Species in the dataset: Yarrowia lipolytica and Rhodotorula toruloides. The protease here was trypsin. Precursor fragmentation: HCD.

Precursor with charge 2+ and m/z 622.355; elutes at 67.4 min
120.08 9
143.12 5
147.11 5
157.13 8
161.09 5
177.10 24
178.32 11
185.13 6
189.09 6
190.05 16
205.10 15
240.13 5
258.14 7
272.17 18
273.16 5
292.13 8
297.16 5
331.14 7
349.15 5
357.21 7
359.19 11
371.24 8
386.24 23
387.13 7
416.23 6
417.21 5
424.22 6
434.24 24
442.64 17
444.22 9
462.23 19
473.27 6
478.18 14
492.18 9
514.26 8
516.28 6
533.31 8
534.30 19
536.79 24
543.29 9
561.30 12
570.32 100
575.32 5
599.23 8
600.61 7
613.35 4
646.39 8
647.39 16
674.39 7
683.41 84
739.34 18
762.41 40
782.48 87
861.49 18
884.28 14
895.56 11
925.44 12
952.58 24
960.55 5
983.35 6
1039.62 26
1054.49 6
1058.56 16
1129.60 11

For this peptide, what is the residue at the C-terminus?
The residue is lysine (K).

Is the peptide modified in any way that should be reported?
No reportable modification.

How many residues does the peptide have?
13 residues.

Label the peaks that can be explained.
120.08 -> imm. F | 147.11 -> y1 | 177.10 -> a2 | 205.10 -> b2 | 240.13 -> int(PAA) | 258.14 -> int(SGL) | 292.13 -> b3 | 331.14 -> b4-18 | 349.15 -> b4 | 357.21 -> int(SGLV) | 386.24 -> y4 | 424.22 -> int(PSPAA) | 434.24 -> a5 | 444.22 -> b5-18 | 462.23 -> b5 | 473.27 -> y5 | 533.31 -> a6 | 543.29 -> b6-18 | 561.30 -> b6 | 570.32 -> y6 | 613.35 -> precursor-18(2+) | 646.39 -> a7 | 674.39 -> b7 | 683.41 -> y7 | 782.48 -> y8 | 895.56 -> y9 | 952.58 -> y10 | 1039.62 -> y11

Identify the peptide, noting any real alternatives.
GFSGLVLPSPAAK
Posterior probability: 0.99

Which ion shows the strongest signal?
The identity of the m/z 570.32 peak is y6: the last 6 residues (PSPAAK), charge 1+.

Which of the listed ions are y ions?
y1, y4, y5, y6, y7, y8, y9, y10 and y11.

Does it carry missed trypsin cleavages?
Missed cleavages: none.